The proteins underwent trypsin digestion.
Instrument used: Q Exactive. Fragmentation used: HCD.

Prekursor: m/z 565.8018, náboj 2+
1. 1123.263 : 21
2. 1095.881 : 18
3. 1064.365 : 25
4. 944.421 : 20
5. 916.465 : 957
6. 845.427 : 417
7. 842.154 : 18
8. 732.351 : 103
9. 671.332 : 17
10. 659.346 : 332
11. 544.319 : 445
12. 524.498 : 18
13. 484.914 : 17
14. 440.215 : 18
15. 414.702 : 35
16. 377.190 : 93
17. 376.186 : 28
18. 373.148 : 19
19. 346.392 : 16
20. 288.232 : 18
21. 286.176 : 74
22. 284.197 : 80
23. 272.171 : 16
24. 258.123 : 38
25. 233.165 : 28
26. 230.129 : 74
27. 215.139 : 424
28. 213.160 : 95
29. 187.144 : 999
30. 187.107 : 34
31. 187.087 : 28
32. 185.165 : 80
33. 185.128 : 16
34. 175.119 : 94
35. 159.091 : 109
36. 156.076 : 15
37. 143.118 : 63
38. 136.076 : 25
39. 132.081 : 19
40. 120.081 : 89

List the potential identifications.
#1 TLAWDGNVVR (confident)

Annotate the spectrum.
a2 at 187.14, y8 at 916.47, y5 at 544.32, b2 at 215.14, y7 at 845.43, y6 at 659.35, immonium W at 159.09, y1 at 175.12, int(AW-CO) at 230.13, b3 at 286.18, int(AW) at 258.12, y7-NH3 2+ at 414.70, int(AWD) at 373.15, int(LA) at 185.13